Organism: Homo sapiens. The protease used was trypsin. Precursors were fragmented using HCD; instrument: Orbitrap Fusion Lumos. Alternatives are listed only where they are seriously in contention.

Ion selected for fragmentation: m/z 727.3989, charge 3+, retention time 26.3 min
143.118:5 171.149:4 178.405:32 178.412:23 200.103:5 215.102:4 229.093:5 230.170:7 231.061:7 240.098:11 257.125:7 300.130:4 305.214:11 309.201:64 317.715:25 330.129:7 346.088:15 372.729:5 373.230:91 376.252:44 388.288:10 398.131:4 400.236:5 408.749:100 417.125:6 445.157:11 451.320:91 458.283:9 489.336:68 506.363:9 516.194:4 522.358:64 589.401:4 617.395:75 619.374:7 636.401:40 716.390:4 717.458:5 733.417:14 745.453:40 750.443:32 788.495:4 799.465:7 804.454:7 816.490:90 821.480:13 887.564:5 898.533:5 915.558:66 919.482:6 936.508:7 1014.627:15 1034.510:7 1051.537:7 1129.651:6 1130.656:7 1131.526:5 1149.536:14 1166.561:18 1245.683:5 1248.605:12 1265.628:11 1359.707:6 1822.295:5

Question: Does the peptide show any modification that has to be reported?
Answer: Yep: a TMTpro tag on the N-terminus and a TMTpro tag on K15.

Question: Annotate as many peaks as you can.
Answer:
  200.103 internal QA
  215.102 internal VD
  229.093 internal NN
  231.061 internal DD
  257.125 internal QQ
  300.130 internal ANN
  305.214 whole tag
  330.129 internal VDD
  346.088 internal DDD
  376.252 b(1)
  417.125 internal DDDA
  445.157 internal VDDD
  451.320 y(1)
  489.336 b(2)
  522.358 y(2)
  589.401 a(3)
  617.395 b(3)
  619.374 y(3)-NH3
  636.401 y(3)
  717.458 a(4)
  733.417 y(4)-NH3
  745.453 b(4)
  750.443 y(4)
  788.495 a(5)
  799.465 b(5)-NH3
  804.454 y(5)-NH3
  816.490 b(5)
  821.480 y(5)
  887.564 a(6)
  898.533 b(6)-NH3
  915.558 b(6)
  919.482 y(6)-NH3
  936.508 y(6)
  1014.627 b(7)
  1034.510 y(7)-NH3
  1051.537 y(7)
  1129.651 b(8)
  1130.656 b(8) 13C
  1149.536 y(8)-NH3
  1166.561 y(8)
  1248.605 y(9)-NH3
  1265.628 y(9)
  1359.707 b(10)

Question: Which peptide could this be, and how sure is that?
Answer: (tmtpro)-ALQQAVVDDDANNAK(tmtpro), probability 0.99

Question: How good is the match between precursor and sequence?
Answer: With a calculated m/z of 727.3983, the error comes to +0.9 ppm.